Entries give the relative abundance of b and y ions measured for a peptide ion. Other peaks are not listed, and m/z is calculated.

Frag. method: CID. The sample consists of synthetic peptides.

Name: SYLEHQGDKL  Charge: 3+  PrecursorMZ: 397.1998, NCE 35
251.103 9 b2
349.185 2 y6++
364.187 2 b3
379.677 2 b6++
413.706 6 y7++
470.248 100 y8++
529.749 1 b9++
551.780 4 y9++

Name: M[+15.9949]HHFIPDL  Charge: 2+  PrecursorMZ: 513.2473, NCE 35
247.129 2 y2
285.102 2 b2
341.660 2 b5++
344.182 89 y3
371.200 1 y6++
390.187 6 b6++
422.160 1 b3
439.730 2 y7++
447.700 26 b7++
457.266 4 y4
569.229 3 b4
682.313 100 b5
894.393 3 b7

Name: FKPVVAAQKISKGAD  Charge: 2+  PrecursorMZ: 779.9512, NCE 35
276.171 4 b2
357.221 1 b7++
359.708 3 y7++
390.198 4 y4
459.256 5 y9++
472.292 2 b4
477.230 8 y5
494.775 1 y10++
541.840 2 b10++
544.309 3 y11++
571.360 4 b5
585.356 4 b11++
590.314 8 y6
593.843 3 y12++
642.397 100 b6
649.403 22 b12++
677.914 9 b13++
706.417 4 y14++
713.434 50 b7
718.409 6 y7
841.493 2 b8
846.468 3 y8
917.505 10 y9
969.588 3 b9
988.542 15 y10
1082.672 7 b10
1087.611 7 y11
1169.704 5 b11
1186.679 2 y12
1283.732 21 y13

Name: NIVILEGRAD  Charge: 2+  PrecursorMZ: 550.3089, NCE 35
205.082 13 y2
228.134 26 b2
327.203 41 b3
361.183 9 y3
387.211 3 y7++
418.204 56 y4
436.745 10 y8++
440.287 36 b4
448.272 51 b8++
483.790 100 b9++
493.287 20 y9++
660.331 50 y6
682.413 32 b6
739.435 11 b7
773.415 66 y7
872.484 82 y8
895.536 45 b8
966.573 10 b9
985.568 1 y9

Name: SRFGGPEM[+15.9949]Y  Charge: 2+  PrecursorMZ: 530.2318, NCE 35
182.081 13 y1
244.140 11 b2
329.117 21 y2
366.177 3 b7++
391.209 7 b3
439.695 100 b8++
448.230 12 b4
505.252 17 b5
555.212 12 y4
602.305 3 b6
612.233 8 y5
669.255 5 y6
731.347 33 b7
816.323 16 y7
878.383 30 b8

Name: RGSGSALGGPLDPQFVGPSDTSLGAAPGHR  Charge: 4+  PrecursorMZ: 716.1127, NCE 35
358.183 2 b4
372.193 2 b9++
420.720 5 b10++
422.546 2 y13+++
441.553 1 y14+++
466.252 8 y4
477.262 7 b11++
516.253 6 b6
523.599 1 y16+++
534.775 18 b12++
537.289 3 y5
583.302 2 b13++
598.636 100 y18+++
608.326 1 y6
629.337 16 b7
633.315 9 y13++
636.978 11 y19+++
647.331 6 b14++
661.826 47 y14++
665.348 6 y7
674.673 1 y20+++
686.358 10 b8
707.024 29 y21+++
720.865 3 b15++
726.031 3 y22+++
743.379 20 b9
745.038 9 y23+++
770.399 24 b16++
778.432 1 y8
782.733 1 y24+++
784.894 17 y16++
798.910 7 b17++
840.432 3 b10
848.924 2 y17++
854.430 1 y27+++
865.464 1 y9
896.444 1 b29+++
897.450 95 y18++
953.516 5 b11
954.964 25 y19++
966.512 2 y10
1011.506 3 y20++
1060.032 10 y21++
1068.543 26 b12
1088.543 2 y22++
1117.053 5 y23++

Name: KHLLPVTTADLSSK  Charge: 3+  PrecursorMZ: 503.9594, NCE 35
295.195 2 b5++
321.177 1 y3
344.729 11 b6++
361.190 7 y7++
379.245 2 b3
395.253 16 b7++
411.714 11 y8++
434.261 3 y4
445.777 10 b8++
481.295 10 b9++
492.329 100 b4
509.774 2 y10++
538.809 4 b10++
549.288 12 y5
566.316 4 y11++
595.351 2 b11++
620.325 14 y6
682.383 5 b13++
688.450 10 b6
691.388 3 y13++
721.373 14 y7
789.498 4 b7
822.420 15 y8